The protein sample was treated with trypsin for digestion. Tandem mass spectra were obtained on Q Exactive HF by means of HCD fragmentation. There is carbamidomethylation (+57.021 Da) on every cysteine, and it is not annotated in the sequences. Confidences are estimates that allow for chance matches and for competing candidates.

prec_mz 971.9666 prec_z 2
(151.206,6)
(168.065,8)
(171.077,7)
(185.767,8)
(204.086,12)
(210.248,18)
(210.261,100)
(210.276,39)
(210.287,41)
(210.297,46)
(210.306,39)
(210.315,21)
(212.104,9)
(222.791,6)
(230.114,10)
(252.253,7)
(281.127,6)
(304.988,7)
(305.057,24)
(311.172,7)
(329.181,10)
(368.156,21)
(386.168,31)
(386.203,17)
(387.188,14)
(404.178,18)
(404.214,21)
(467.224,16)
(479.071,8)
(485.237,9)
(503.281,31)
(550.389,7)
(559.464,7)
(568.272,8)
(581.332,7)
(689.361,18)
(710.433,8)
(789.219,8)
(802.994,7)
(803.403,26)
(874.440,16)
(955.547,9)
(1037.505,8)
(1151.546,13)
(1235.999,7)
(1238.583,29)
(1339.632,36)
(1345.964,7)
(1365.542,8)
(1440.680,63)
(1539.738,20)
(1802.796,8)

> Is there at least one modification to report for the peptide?
Nope.

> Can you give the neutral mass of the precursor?
Evaluating 2 × (m/z − 1.00728) gives 1941.919 Da.

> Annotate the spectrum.
- internal-TGA-H2O, 212.104
- internal-TGA, 230.114
- internal-TGAV, 329.181
- b5-H2O, 386.168
- y3-H2O, 386.203
- y3-NH3, 387.188
- b5, 404.178
- y3, 404.214
- b6-H2O, 485.237
- y4, 503.281
- y5, 689.361
- y6, 803.403
- y7, 874.440
- y8, 1037.505
- y9, 1151.546
- y10, 1238.583
- y11, 1339.632
- y12, 1440.680

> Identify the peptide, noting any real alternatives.
SSTGAVTTSNYANWVQEK
Confidence: 0.99
Other candidates: none found